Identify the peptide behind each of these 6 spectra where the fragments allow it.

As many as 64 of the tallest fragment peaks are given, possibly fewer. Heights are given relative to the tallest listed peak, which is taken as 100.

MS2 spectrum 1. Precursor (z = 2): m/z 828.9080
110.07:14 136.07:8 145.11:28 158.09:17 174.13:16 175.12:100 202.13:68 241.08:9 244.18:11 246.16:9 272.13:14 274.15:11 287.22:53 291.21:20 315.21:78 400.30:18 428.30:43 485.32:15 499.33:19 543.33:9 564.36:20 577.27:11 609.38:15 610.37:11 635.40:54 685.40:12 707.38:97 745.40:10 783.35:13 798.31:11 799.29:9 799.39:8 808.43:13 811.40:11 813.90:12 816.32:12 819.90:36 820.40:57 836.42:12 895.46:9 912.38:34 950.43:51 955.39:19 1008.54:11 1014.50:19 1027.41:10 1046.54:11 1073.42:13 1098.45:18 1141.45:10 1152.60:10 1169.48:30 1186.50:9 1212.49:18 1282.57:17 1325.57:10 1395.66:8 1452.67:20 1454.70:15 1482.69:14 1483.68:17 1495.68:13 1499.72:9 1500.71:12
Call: (itraq4)-GILAADESIGSMGNR, carrying a sodium ion in place of a proton (+21.982 Da) at an undetermined site
Conf.: 90%
Assigned peaks:
y1 175.12
b6 707.38
b2 315.21
b1 202.13
precursor-NH3^2 820.40
a2 287.22
y9 950.43
b3 428.30
precursor-H2O^2 819.90
tag ion 145.11
b4 499.33
y12-NH3 1212.49
a3 400.30
b14 M+1 1483.68
y1-NH3 158.09
a1 174.13
a14 1454.70
b14 1482.69
y2-NH3 272.13
a7 808.43
b7 836.42
y11-NH3 1141.45
y13-NH3 1325.57

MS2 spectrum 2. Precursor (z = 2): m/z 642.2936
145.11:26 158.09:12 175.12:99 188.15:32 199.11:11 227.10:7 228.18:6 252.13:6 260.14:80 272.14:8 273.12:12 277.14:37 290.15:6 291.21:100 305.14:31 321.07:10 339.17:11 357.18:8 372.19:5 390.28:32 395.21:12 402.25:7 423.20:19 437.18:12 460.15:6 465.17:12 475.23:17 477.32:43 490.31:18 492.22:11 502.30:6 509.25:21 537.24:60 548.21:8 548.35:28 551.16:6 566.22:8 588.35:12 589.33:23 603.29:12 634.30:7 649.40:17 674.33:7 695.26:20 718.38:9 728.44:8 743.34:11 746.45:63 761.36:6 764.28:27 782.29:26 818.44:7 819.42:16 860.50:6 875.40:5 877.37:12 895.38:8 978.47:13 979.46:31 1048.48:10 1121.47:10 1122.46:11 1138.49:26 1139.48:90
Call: (itraq4)-C(cam)C(cam)TESLVN(deam)R
Conf.: 99%
Elemental formula: C47[13C]3H86N15[15N]O19S2
Calculated mass: 1282.5768 Da
Precursor mass error: -3.2 ppm
Explained intensity: 34%
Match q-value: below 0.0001
Residues whose order the peaks leave open: none
Assigned peaks:
y1 175.12
a1 277.14
y8 979.46
b1 305.14
b5-H2O 764.28
tag ion 145.11
b5 782.29
y5 589.33
b4 695.26
y7 819.42
y1-NH3 158.09
y2-NH3 273.12
a2 437.18
b6-H2O 877.37
b2 465.17
y6 718.38
b6 895.38
b3 566.22
y2-H2O 272.14
b3-H2O 548.21
y2 290.15
y4 502.30
y3-NH3 372.19

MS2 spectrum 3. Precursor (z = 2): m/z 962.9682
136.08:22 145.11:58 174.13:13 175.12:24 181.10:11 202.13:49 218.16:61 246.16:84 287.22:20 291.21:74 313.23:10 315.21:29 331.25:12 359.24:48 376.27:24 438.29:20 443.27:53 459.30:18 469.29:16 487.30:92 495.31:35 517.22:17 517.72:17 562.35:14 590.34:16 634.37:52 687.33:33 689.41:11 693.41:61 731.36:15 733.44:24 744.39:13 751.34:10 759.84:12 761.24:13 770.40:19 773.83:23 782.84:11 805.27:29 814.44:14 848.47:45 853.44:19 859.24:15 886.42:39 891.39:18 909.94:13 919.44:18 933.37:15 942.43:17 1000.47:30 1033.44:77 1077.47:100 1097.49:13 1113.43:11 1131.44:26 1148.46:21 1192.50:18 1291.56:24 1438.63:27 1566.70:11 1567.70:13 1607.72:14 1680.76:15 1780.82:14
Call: (itraq4)-TIQFVDWC(cam)PTGFK(itraq4) + a potassium ion in place of a proton (+37.956 Da) (site open)
Conf.: 90%
Assigned peaks:
b3 487.30
b1 246.16
y1 291.21
y5 693.41
a1 218.16
tag ion 145.11
b4 634.37
b2 359.24
b6 886.42
y3 495.31
y10 1438.63
b5 733.44
y9 1291.56
y2 438.29
y6 853.44
a3 459.30
y8 1192.50
b3-H2O 469.29
y11 M+1 1567.70
a2 331.25
y11 1566.70

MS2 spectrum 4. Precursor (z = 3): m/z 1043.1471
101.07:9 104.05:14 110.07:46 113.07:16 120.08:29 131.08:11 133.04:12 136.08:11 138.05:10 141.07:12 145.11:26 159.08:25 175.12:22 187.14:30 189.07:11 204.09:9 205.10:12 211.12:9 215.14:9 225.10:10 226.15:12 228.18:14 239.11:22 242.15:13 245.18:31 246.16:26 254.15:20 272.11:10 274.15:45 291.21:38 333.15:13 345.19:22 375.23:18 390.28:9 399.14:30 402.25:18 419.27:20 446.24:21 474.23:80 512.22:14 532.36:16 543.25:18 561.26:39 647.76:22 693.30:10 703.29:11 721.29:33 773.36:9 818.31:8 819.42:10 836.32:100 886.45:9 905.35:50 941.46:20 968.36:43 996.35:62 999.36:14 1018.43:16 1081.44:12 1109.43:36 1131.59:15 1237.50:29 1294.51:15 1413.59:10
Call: (itraq4)-EAESC(cam)DC(cam)LQGFQLTHSLGGGTGSGMGTLL
Conf.: 90%
Elemental formula: C126[13C]3H207N36[15N]O47S3
Calculated mass: 3126.4178 Da
Precursor mass error: +0.5 ppm
Explained intensity: 67%
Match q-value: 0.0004
Residues whose order the peaks leave open: F11-T27
Assigned peaks:
b6 836.32
b3 474.23
b7 996.35
immonium H 110.07
b1 274.15
a7 968.36
b4 561.26
b8 1109.43
b5 721.29
y2 245.18
internal-LT-CO 187.14
b9 1237.50
immonium F 120.08
tag ion 145.11
a1 246.16
internal-GT 159.08
b2 345.19
internal-TH 239.11
a3 446.24
b4-H2O 543.25
b10 1294.51
immonium M 104.05
internal-QGF 333.15
internal-LQ 242.15
internal-GT-H2O 141.07
immonium C(cam) 133.04
a8 1081.44
internal-GF 205.10
b5-H2O 703.29
internal-GT-CO 131.08
internal-GM 189.07
internal-HS 225.10
a5 693.30
internal-LT 215.14
immonium Q 101.07
internal-TH-CO 211.12
b6-H2O 818.31

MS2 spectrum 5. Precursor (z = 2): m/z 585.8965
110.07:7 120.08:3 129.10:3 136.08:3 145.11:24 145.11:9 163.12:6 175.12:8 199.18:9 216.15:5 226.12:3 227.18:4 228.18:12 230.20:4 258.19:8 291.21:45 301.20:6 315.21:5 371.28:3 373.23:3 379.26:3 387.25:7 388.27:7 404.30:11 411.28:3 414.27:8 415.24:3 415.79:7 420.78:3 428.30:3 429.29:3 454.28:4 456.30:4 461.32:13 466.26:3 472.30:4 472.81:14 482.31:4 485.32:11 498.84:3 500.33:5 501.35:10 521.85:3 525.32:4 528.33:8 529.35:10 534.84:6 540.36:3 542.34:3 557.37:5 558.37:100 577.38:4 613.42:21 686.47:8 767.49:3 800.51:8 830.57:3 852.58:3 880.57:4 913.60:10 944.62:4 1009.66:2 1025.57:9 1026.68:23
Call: LLNK(itraq4)PGLK(itraq4)
Conf.: 75%
Close rivals: ILNK(itraq4)PGLK(itraq4) 25%
Assigned peaks for the leading candidate:
y4 558.37
y1 291.21
tag ion 145.11
b4 613.42
y6^2 472.81
y3 461.32
y2 404.30
y7^2 529.35
a2 199.18
y5^2 415.79
internal-NK(itraq4) 387.25
internal-LNK(itraq4) 500.33
precursor-NH3^2 577.38
b7 880.57
y6 944.62
b2 227.18
y5 830.57
y4-H2O 540.36
b6 767.49
a7 852.58

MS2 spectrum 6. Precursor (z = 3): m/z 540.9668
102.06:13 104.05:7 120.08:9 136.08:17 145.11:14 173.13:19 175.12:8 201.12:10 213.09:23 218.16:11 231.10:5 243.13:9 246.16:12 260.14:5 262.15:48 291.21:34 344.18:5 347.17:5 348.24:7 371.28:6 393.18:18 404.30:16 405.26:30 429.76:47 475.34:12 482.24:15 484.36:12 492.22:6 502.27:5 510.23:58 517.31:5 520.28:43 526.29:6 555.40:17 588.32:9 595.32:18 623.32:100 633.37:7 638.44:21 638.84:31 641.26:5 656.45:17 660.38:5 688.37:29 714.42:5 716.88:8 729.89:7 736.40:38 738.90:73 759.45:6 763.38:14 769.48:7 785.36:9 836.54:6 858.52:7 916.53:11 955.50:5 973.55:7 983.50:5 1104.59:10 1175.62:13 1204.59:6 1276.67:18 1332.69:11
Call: no confident match

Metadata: Species: Mus musculus. The protease here was trypsin. Analysis was carried out on Q Exactive.